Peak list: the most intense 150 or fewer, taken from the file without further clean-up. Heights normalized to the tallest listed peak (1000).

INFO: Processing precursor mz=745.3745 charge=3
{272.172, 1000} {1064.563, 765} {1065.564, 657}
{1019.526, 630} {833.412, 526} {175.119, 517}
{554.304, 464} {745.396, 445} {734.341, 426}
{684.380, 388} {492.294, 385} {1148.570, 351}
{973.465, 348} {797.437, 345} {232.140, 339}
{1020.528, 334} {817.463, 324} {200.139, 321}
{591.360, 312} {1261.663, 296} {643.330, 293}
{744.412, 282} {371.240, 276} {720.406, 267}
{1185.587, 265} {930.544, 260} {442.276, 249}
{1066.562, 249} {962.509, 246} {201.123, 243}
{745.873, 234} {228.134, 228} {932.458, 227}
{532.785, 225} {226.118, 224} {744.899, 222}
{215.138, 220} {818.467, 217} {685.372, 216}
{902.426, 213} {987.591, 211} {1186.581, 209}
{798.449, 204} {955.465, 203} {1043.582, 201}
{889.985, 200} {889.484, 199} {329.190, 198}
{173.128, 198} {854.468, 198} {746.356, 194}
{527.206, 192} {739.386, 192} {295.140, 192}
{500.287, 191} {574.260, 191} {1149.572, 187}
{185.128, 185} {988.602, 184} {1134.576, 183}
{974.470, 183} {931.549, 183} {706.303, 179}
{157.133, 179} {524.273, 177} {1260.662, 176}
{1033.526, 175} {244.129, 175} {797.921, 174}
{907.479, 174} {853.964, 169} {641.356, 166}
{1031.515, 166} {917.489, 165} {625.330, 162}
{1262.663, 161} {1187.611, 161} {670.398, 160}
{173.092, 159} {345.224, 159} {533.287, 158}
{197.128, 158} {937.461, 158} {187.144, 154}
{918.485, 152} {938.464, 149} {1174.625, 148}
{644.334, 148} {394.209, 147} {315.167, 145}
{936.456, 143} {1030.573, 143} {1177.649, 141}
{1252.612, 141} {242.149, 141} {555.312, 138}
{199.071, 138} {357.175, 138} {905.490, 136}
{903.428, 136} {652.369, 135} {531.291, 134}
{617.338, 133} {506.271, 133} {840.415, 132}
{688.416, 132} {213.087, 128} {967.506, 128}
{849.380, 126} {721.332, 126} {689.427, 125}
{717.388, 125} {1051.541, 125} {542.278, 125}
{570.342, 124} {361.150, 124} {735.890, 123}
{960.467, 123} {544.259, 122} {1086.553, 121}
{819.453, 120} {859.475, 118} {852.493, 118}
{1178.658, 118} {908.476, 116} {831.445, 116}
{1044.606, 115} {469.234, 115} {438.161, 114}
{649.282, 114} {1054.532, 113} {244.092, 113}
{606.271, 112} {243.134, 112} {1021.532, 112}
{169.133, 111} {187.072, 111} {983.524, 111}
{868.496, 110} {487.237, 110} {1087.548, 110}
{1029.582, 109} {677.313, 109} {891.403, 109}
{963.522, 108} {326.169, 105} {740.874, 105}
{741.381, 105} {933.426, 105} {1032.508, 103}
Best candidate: LGM[+31.9898]SDLGPVALEGGGQEVFLGR
Confidence: leaning, 80%
Precursor neutral mass: 2233.102 Da
Fragment assignments: y1 +R at 175.119; y2 +G at 232.140; y3 +L at 345.224; y4 +F at 492.294; y5 +V at 591.360; y6 +E at 720.406; y8 +GQ at 905.490; y9 +G at 962.509; y10 +G at 1019.526; y11 +E at 1148.570; y12 +L at 1261.663; y18++ at 907.479; b6 at 649.282; b7 +G at 706.303; b9 +PV at 902.426; b10 +A at 973.465; b11 +L at 1086.553; y7-NH3 at 831.445; b10-H2O at 955.465; internal EGG at 244.092; internal QEV at 357.175; b9 iso1 at 903.428; b10 iso1 at 974.470; y10 iso1 at 1020.528; y10 iso2 at 1021.532; b11 iso1 at 1087.548; y11 iso1 at 1149.572; y12 iso1 at 1262.663

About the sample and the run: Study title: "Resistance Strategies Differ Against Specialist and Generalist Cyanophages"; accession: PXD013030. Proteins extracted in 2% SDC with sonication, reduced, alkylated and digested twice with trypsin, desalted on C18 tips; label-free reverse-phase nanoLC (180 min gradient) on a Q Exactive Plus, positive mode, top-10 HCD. Experimental condition: organism: Synechococcus; treatment: cyanophage infection. Enzymatic digestion was performed using trypsin. Peptide fragmentation: HCD.